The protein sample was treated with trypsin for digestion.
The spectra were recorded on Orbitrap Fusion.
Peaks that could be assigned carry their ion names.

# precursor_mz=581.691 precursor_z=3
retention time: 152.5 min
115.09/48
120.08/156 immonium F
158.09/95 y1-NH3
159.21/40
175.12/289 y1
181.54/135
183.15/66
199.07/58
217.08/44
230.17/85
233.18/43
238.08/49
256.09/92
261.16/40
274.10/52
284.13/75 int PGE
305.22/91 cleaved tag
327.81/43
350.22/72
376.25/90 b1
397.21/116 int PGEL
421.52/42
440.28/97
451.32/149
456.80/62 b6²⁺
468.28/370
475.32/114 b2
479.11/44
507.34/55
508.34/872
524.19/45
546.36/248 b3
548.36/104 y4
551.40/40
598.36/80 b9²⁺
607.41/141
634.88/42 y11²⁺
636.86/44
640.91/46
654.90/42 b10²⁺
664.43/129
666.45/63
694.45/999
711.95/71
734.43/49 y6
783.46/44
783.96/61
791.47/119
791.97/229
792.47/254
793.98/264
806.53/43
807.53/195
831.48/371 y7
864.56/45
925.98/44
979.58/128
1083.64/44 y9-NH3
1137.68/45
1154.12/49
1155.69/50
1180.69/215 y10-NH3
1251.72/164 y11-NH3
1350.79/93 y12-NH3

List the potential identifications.
[+304.2071]-AVAPLRPGELLFR
Probability correct: 99%